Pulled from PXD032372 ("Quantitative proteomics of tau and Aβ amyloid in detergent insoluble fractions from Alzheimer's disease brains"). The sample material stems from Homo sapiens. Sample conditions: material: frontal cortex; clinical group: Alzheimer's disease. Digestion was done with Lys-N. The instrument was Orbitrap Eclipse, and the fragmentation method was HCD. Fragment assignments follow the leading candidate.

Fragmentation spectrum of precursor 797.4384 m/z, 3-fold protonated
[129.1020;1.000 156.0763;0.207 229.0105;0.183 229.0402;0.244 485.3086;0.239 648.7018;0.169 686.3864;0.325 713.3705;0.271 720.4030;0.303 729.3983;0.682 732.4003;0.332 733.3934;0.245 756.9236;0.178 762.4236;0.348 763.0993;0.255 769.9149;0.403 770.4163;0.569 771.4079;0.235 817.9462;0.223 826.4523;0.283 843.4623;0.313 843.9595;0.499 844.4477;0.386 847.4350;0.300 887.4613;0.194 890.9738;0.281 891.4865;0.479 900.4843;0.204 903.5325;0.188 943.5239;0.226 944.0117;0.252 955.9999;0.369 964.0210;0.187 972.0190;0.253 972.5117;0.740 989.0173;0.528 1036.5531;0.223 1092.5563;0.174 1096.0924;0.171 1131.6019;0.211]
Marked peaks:
989.0173,y18++
1096.0924,y20++
1131.6019,y21++
903.5325,b17++
1036.5531,y19-H2O++
Peptide candidates:
1. KATLPDADKERLAILGIHNEVS | uncertain, 60%
Precursor neutral mass: 2389.293 Da